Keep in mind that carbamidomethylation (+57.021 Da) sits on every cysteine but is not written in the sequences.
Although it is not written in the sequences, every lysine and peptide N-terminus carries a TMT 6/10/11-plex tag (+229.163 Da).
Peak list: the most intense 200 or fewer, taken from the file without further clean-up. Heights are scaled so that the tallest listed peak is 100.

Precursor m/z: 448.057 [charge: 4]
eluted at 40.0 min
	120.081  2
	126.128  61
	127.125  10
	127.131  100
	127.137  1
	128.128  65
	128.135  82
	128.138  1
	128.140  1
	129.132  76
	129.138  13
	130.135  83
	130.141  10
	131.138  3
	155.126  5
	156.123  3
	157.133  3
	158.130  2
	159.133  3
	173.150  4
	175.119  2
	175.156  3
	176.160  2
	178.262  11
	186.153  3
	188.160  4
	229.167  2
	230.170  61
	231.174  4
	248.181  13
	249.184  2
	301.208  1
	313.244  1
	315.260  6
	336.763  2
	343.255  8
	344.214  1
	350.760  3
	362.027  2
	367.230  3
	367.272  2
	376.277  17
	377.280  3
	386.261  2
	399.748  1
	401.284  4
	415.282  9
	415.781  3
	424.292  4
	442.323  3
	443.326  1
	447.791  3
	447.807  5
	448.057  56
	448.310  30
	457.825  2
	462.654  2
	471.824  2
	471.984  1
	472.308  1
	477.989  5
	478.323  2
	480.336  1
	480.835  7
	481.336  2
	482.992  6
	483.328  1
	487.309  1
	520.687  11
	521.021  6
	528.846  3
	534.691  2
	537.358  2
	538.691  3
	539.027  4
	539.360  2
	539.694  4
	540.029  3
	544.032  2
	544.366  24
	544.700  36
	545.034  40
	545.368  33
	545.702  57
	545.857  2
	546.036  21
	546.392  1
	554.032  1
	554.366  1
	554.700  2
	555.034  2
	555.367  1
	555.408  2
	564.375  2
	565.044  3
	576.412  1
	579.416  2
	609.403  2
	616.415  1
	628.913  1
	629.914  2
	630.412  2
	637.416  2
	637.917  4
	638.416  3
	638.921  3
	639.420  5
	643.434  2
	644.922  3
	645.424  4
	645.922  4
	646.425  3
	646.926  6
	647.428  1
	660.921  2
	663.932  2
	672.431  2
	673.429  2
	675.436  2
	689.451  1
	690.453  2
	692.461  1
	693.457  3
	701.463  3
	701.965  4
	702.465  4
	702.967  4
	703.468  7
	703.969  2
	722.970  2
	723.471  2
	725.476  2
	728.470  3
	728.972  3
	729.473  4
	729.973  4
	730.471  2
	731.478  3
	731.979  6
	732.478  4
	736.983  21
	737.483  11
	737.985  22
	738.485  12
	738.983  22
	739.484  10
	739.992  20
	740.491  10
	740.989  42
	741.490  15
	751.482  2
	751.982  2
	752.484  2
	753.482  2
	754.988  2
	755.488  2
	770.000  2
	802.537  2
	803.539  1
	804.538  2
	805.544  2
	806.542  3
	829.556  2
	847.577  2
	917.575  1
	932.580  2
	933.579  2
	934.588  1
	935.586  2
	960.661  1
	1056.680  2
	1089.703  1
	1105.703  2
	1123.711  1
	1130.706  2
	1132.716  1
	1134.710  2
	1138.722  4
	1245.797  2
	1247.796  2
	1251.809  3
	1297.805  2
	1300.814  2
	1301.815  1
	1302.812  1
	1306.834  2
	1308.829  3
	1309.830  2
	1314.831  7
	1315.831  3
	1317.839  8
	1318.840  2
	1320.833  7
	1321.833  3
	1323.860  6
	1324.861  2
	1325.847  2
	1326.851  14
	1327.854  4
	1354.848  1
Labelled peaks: 376.28 is y1+, 367.27 is y2++, 847.58 is y3+, 424.29 is y3++, 960.66 is y4+, 480.84 is y4++, 1089.70 is y5+, 482.99 is y6+++, 343.26 is b1+, 350.76 is b2++, 829.56 is b3+, 415.28 is b3++, 471.82 is b4++, 1056.68 is b5+, 528.85 is b5++, 471.98 is b6+++, 315.26 is a1+, 448.06 is p++++, 230.17 is whole tag, 126.13 is reporter, 127.13 is reporter, 127.13 is reporter, 127.14 is reporter, 128.13 is reporter, 128.14 is reporter, 128.14 is reporter, 128.14 is reporter, 129.13 is reporter, 129.14 is reporter, 130.14 is reporter, 130.14 is reporter, 131.14 is reporter, 231.17 is whole tag isotope, 377.28 is y1+ isotope, 415.78 is b3++ isotope, 448.31 is p++++ isotope, 481.34 is y4++ isotope, 483.33 is y6+++ isotope
Rank 1: IKELNKK (good, 90%)
Share of listed intensity explained: 48%
Bond coverage: 6 of 6
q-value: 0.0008
Neutral mass: 1788.199 Da
Stretches of unproven order: none

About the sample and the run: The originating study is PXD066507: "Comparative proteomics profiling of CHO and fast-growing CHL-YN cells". The sample comes from Cricetulus griseus. Sample details: tmt channels: CHO-K1-IgG cells, CHL-YN-IgG cells, lung tissue (triplicates); fraction: 24. The peptides come from proteins digested with trypsin. The measurements used Orbitrap Fusion Lumos as the mass spectrometer and HCD for fragmentation.